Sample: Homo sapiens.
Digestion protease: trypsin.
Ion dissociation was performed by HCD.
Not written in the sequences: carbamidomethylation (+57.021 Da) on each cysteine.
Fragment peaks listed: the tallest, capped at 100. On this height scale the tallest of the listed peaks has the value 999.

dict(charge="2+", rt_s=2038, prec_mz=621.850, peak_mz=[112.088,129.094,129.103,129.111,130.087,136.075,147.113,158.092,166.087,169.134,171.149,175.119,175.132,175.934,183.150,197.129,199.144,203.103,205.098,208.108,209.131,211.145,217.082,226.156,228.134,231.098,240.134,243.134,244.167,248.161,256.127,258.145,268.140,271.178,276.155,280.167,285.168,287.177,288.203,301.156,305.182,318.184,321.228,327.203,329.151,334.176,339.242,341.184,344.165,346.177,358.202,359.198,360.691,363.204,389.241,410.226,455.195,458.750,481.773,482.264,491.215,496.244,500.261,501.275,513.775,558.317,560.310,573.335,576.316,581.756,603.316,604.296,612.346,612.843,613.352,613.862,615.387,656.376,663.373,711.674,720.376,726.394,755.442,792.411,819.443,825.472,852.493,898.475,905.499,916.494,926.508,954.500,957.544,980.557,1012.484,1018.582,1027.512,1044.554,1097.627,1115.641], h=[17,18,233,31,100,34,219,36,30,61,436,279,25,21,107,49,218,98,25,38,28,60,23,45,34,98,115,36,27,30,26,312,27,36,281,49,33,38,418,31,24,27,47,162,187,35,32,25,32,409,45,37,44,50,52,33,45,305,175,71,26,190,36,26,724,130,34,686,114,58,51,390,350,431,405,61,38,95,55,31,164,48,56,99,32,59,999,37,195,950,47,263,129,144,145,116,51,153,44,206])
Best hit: VVQPVM(ox)PTSLR
Match probability: 0.99
Could also be: -
Mods: oxidation on M6
Molecular formula: C54H95N15O16S
Calculated monoisotopic mass: 1241.6802 Da
Bond coverage: 7 of 10
Organism: Homo sapiens
Order not shown by the fragments: P7-S9
Fragment ions:
| m/z | ion |
|---|---|
| 112.088 | immonium R-NH3 |
| 158.092 | y1-NH3+ |
| 171.149 | a2+ |
| 175.119 | y1+ |
| 199.144 | b2+ |
| 271.178 | y2-NH3+ |
| 287.177 | y5++ |
| 288.203 | y2+ |
| 327.203 | b3+ |
| 344.165 | internal PVM(ox) |
| 360.691 | y6++ |
| 410.226 | y7++ |
| 458.750 | y8++ |
| 513.775 | y9-H2O++ |
| 573.335 | y5+ |
| 612.843 | precursor-H2O++ |
| 656.376 | y6-CH4SO+ |
| 720.376 | y6+ |
| 755.442 | y7-CH4SO+ |
| 819.443 | y7+ |
| 852.493 | y8-CH4SO+ |
| 898.475 | y8-H2O+ |
| 916.494 | y8+ |
| 980.557 | y9-CH4SO+ |
| 1027.512 | y9-NH3+ |
| 1044.554 | y9+ |